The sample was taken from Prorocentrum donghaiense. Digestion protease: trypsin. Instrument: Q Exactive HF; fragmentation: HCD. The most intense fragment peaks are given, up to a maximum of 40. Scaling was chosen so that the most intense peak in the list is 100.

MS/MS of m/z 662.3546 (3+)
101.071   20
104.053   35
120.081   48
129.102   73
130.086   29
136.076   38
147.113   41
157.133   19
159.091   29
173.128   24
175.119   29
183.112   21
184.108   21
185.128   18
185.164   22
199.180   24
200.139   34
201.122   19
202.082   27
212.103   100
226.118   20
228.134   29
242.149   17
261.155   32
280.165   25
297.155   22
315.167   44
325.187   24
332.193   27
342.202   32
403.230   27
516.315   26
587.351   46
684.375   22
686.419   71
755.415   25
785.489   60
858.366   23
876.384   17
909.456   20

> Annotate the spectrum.
147.11 [y1 +K], 261.16 [y2 +N], 332.19 [y3 +A], 403.23 [y4 +A], 516.32 [y5 +L], 587.35 [y6 +A], 686.42 [y7 +V], 785.49 [y8 +V], 228.13 [b2 +QV], 876.38 [b8], 129.10 [y1-H2O], 130.09 [y1-NH3], 315.17 [y3-NH3], 101.07 [a1], 200.14 [a2], 157.13 [int AL-CO], 184.11 [int NP-CO], 185.13 [int AL], 202.08 [int SN], 212.10 [int NP], 325.19 [int PNI], 104.05 [immonium M]

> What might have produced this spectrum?
1. QVMQTSSNPNIVVALAANK 99%

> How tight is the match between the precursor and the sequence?
Against the calculated m/z of 662.3543, the error is +0.4 ppm.

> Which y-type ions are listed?
y1, y2, y3, y4, y5, y6, y7 and y8.